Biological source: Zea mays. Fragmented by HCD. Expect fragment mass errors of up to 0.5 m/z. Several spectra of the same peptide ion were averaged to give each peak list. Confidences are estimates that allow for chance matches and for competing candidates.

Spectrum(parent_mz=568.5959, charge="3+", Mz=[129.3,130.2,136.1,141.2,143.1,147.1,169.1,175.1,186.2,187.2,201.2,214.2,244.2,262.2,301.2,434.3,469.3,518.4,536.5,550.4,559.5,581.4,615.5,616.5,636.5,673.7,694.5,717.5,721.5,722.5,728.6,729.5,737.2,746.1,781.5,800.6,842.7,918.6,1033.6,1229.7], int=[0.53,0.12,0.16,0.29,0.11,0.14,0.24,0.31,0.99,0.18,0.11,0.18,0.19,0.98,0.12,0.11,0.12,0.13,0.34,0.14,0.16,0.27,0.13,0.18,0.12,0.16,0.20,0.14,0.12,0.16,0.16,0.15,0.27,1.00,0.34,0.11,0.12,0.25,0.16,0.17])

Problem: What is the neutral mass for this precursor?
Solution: 1702.766 Da, found by subtracting 1.00728 from the m/z and multiplying the difference by 3.

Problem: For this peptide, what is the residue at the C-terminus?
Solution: That is arginine (R).

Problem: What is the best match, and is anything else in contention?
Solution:
1. NVGSGQQDHSLFGDSR (confidence 0.99)

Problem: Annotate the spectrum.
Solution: 175.1 y1, 186.2 a2, 214.2 b2, 244.2 y2-H2O, 262.2 y2, 434.3 y4, 581.4 y5, 673.7 y12++, 694.5 y6, 717.5 y13++, 737.2 y14-H2O++, 746.1 y14++, 781.5 y7, 918.6 y8, 1033.6 y9

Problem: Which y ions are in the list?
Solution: y1, y2, y4, y5, y6, y7, y8, y9, y12, y13 and y14.

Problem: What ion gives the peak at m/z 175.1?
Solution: At m/z 175.1: y1, corresponding to the last residue (R), charge 1+.

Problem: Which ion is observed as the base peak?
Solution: The ion y14++ accounts for m/z 746.1: the last 14 residues (GSGQQDHSLFGDSR), charge 2+.